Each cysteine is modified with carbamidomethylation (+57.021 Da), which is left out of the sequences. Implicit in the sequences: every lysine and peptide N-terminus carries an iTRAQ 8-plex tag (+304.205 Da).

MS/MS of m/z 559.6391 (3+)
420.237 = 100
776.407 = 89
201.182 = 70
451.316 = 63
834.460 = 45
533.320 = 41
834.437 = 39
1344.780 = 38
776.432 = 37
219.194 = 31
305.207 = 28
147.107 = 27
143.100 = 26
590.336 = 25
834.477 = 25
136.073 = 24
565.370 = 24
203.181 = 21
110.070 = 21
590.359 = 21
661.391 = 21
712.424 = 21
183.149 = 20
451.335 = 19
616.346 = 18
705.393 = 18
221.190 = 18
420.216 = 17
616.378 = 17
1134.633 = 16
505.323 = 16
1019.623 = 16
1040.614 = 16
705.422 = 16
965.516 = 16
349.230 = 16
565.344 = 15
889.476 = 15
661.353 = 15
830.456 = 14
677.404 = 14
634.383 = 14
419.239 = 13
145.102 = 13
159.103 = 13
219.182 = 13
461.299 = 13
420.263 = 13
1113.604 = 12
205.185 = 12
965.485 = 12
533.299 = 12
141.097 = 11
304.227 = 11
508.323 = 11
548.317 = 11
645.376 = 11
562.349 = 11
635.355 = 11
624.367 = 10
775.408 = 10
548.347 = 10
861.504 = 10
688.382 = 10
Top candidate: DITAEMFNK (prob. 99%)
Chemical formula: C60[13C]14H121N17[15N]2O22S
Precursor error: -6.5 ppm
Matched intensity: 25%
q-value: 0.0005
Protein match: MSP domain-containing protein (Ahy_A05g024560, A0A444Z8T6)
Taxon: Arachis hypogaea
Neutral mass: 1675.895 Da
Peaks accounted for: b1 420.237, y1 451.316, a2 505.323, b2 533.320, y2 565.370, b3-H2O 616.346, b4 705.393, y3 712.424, b5 834.460, b6 965.485

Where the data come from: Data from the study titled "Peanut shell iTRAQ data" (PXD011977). The specimen is from Arachis hypogaea. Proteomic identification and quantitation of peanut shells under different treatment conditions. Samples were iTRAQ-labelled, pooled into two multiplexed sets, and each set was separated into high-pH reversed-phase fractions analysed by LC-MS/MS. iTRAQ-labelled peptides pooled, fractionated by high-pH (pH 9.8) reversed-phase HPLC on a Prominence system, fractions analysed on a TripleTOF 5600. The sample: run type: fraction series; material: shell; extract: high-pH reversed-phase peptide fraction; itraq channels: mixed treatment conditions. Protein cleavage by trypsin. MS used: TripleTOF 5600.